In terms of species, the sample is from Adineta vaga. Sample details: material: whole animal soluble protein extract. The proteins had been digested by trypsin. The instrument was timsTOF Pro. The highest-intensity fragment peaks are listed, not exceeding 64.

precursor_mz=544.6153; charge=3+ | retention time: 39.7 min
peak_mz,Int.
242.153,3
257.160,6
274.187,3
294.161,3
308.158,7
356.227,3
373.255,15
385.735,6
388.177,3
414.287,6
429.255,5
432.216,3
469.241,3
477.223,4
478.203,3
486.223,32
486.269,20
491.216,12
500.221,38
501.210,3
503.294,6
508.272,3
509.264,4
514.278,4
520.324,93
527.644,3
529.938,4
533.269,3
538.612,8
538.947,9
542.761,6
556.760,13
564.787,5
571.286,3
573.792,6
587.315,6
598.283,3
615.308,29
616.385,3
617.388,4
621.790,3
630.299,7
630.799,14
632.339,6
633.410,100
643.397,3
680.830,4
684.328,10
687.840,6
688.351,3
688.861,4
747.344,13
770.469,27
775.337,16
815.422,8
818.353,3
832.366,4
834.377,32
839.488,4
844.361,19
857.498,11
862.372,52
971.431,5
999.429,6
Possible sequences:
- TRLDEC[Carbamidomethyl]SHLFVVR - 99%
Modifications: carbamidomethylation on C6; Precursor mass error: -0.5 ppm; Intensity explained: 81%; Backbone bonds with an ion: 9 of 12; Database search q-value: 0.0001; From protein: Ribosome assembly factor mrt4 (EDS130_LOCUS43265, A0A815U0Z9); Protein positions: 37-49; Measured neutral mass: 1630.824 Da; Order taken from the database: T1-R2, L3-D4, V12-R13
Fragment matches:
274.187: y2
373.255: y3
520.324: y4
633.410: y5
770.469: y6
385.735: y6++
857.498: y7
429.255: y7++
509.264: y8++
573.792: y9++
687.840: y11++
486.269: b4
615.308: b5
308.158: b5++
775.337: b6
388.177: b6++
862.372: b7
999.429: b8
500.221: b8++
556.760: b9++
630.299: b10++
257.160: y2-NH3
356.227: y3-NH3
503.294: y4-NH3
616.385: y5-NH3
839.488: y7-H2O
564.787: y9-H2O++
469.241: b4-NH3
598.283: b5-NH3
844.361: b7-H2O
491.216: b8-H2O++
621.790: b10-NH3++
587.315: a5
747.344: a6
834.377: a7
971.431: a8
538.612: precursor-H2O+++
538.947: precursor-NH3+++